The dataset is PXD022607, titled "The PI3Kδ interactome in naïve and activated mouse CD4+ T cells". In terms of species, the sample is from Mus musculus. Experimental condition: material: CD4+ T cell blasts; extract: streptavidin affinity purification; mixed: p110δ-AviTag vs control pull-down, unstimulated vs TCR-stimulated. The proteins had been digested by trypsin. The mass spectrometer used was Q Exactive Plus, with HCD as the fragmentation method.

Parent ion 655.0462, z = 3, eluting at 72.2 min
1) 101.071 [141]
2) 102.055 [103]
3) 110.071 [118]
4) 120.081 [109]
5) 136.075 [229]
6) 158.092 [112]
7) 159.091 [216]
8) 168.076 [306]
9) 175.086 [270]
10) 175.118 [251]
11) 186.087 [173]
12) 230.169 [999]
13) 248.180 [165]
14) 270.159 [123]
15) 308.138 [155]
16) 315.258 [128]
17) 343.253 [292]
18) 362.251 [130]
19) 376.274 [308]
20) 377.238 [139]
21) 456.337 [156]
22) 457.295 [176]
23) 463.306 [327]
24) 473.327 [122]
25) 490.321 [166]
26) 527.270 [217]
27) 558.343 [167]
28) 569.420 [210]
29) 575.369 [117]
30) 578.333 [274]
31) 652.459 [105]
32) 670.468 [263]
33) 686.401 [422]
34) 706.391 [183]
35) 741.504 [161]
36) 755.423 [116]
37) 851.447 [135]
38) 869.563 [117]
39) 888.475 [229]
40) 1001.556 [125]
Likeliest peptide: [+229.1629]-LLLTAQQM[+15.9949]LQDSK[+229.1629], 99%
Molecular formula: C80[13C]8H153N19[15N]2O26S
Precursor mass error: -2.9 ppm
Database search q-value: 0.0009
Organism: Mus musculus
Order not shown by the fragments: Q7-L9
Annotated peaks: 101.071 is Q immonium, 230.169 is cleaved tag, 315.258 is a1, 343.253 is b1, 376.274 is y1, 456.337 is b2, 463.306 is y2, 569.420 is b3, 578.333 is y3, 652.459 is b4-H2O, 670.468 is b4, 706.391 is y4, 741.504 is b5, 869.563 is b6